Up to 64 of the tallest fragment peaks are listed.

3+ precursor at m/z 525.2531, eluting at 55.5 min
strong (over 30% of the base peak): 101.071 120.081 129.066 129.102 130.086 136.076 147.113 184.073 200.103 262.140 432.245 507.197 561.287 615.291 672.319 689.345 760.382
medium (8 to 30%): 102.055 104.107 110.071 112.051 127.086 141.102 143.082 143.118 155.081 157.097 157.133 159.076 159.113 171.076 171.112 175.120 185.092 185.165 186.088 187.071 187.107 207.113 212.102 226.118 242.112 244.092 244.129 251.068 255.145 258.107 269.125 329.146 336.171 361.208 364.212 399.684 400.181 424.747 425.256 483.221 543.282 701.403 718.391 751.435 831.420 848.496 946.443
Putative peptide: GAANSVQDAAQEAVDK (prob. 98%)
Mods: none | Elemental formula: C63H104N20O27 | Calculated monoisotopic mass: 1572.7380 Da | Share of listed intensity explained: 48% | Measured neutral mass: 1572.737 Da
Ion assignments: 147.113 (y1 +K), 262.140 (y2 +D), 361.208 (y3 +V), 432.245 (y4 +A), 561.287 (y5 +E), 689.345 (y6 +Q), 760.382 (y7 +A), 831.420 (y8 +A), 946.443 (y9 +D), 129.066 (b2 +GA), 200.103 (b3 +A), 129.102 (y1-H2O), 130.086 (y1-NH3), 244.129 (y2-H2O), 543.282 (y5-H2O), 672.319 (y6-NH3), 336.171 (y6-H2O++), 483.221 (b6-NH3), 101.071 (a2), 258.107 (int(DAA)), 329.146 (int(AQE)), 400.181 (int(AAQE)), 102.055 (immonium E)

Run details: Sample source (organism): Chlorella vulgaris. Conditions of this sample: material: whole cells; treatment: spark discharge; extract: pellet; time: directly processed. Cleavage enzyme: trypsin. Spectra from Q Exactive, fragmentation method HCD.